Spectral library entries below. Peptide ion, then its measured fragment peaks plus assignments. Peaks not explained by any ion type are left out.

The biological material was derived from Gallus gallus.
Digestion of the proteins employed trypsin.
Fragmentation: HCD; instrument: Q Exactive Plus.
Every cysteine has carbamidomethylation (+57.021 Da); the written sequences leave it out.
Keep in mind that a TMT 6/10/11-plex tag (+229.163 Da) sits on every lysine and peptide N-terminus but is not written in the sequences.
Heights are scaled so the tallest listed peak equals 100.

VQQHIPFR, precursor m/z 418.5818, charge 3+
101.071 7 Imm-Q
110.071 100 Imm-H
112.087 6 Imm-R-NH3
120.081 13 Imm-F
158.093 14 y1-NH3
175.119 57 y1
210.123 2 y3++
217.133 9 internal PF-CO
223.155 4 internal HI-CO
230.170 26 whole tag
245.128 5 internal PF
251.148 3 internal HI
301.242 7 a1
305.161 6 y2-NH3
322.186 3 y2
329.237 19 b1
353.195 2 b4-NH3++
361.709 9 b4++
401.230 9 y3-H2O
402.211 11 y3-NH3
429.301 3 a2
457.296 31 b2
532.322 17 y4
557.360 14 a3
585.354 51 b3
669.376 6 y5
694.419 4 a4
722.417 8 b4
Certainty: 99%

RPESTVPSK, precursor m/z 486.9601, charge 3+
112.087 3 Imm-R-NH3
193.639 3 b1++
230.169 31 whole tag
272.172 3 y3-NH3++
280.683 39 y3++
306.686 12 b3++
350.201 8 b4++
376.275 31 y1
386.268 8 b1
391.720 10 b5-H2O++
400.725 32 b5++
441.256 3 b6-H2O++
450.259 16 b6++
463.306 43 y2
480.954 4 precursor-H2O+++
498.786 4 b7++
560.359 100 y3
595.338 5 b3-NH3
659.425 4 y4
682.371 5 b4-NH3
772.449 7 a5
782.432 7 b5-H2O
783.419 12 b5-NH3
800.444 14 b5
871.518 18 a6
882.479 3 b6-NH3
899.513 13 b6
Certainty: 99%

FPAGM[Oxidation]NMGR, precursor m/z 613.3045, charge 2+
104.053 3 Imm-M
112.087 2 Imm-R-NH3
158.092 4 y1-NH3
175.118 8 y1
215.113 2 y2-NH3
230.170 41 whole tag
232.138 2 y2
346.150 2 y3-NH3
349.243 21 a1
377.238 21 b1
460.194 2 y4-NH3
477.224 2 y4
517.330 2 a3
545.327 2 b3
581.304 100 precursor-CH4SO++
602.344 4 b4
617.278 4 y6-CH4SO
685.387 3 b5-CH4SO
688.314 3 y7-CH4SO
785.370 35 y8-CH4SO
799.424 5 b6-CH4SO
849.367 4 y8
930.462 1 b7-CH4SO
Certainty: 99%

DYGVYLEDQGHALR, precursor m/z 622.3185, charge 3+
101.071 3 Imm-Q
102.055 6 Imm-E
110.072 15 Imm-H
136.076 88 Imm-Y
158.092 5 y1-NH3
167.093 3 internal GH-CO
175.119 28 y1
195.087 4 internal GH
209.104 4 internal HA
230.170 17 whole tag
243.134 4 internal LE
248.653 7 y4++
266.125 4 internal GHA
277.160 5 y5++
288.203 8 y2
332.681 6 y6-NH3++
345.198 10 b1
359.238 13 y3
398.707 3 y7++
454.219 3 y8-H2O++
463.230 2 y8++
496.299 9 y4
508.261 8 b2
553.320 22 y5
565.281 52 b3
636.355 29 a4
664.350 100 b4
681.378 27 y6
779.379 4 y7-NH3
796.405 22 y7
799.417 9 a5
827.412 51 b5
907.432 6 y8-H2O
925.446 28 y8
940.500 9 b6
1038.530 10 y9
1069.549 5 b7
1184.564 5 b8
1201.598 3 y10
Certainty: 99%

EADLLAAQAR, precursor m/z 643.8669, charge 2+
101.071 12 Imm-Q
112.087 10 Imm-R-NH3
115.087 6 internal AA-CO
143.081 5 internal AA
157.108 5 y1-H2O
158.092 22 y1-NH3
175.119 74 y1
200.103 17 internal AQ
229.129 17 y2-NH3
230.170 52 whole tag
246.155 11 y2
271.138 9 internal AAQ
331.217 26 a1
357.188 12 y3-NH3
359.212 42 b1
374.214 5 y3
402.254 5 a2
428.225 5 y4-NH3
430.248 15 b2
445.253 9 y4
499.260 4 y5-NH3
516.288 17 y5
545.276 100 b3
629.372 15 y6
630.366 5 a4
634.862 11 precursor-H2O++
658.359 73 b4
725.434 5 y7-NH3
742.455 98 y7
771.442 60 b5
842.479 63 b6
857.482 19 y8
913.517 42 b7
928.518 46 y9
1041.567 16 b8
Certainty: 99%

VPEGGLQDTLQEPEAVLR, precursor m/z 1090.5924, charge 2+
158.092 2 y1-NH3
175.118 13 y1
199.107 4 internal PE-CO
227.102 6 internal PE
230.169 100 whole tag
244.092 2 internal QD
271.176 3 y2-NH3
284.123 2 internal PEG
288.201 3 y2
298.138 5 internal PEA
301.242 73 a1
329.237 83 b1
341.145 4 internal PEGG
387.271 2 y3
397.208 4 internal PEAV
454.229 3 internal PEGGL
458.307 13 y4
527.339 2 a3
555.334 9 b3
582.288 3 internal PEGGLQ
612.353 2 b4
667.372 3 y6-NH3
669.379 3 b5
684.401 34 y6
754.465 2 a6
782.455 4 b6
813.448 7 y7
910.522 4 b7
917.964 2 y17-NH3++
926.471 8 y17++
926.974 10 y17++ iso1
941.499 7 y8
1025.544 10 b8
1054.591 5 y9
1081.575 3 precursor-H2O++
1082.088 5 precursor-NH3++
1126.595 3 b9
1155.631 24 y10
1239.666 3 b10
1270.659 7 y11
1367.728 3 b11
1381.692 2 y12-NH3
1398.720 4 y12
1496.773 7 b12
1625.849 10 y15
1834.912 3 y17-NH3
1851.938 38 y17
Certainty: 99%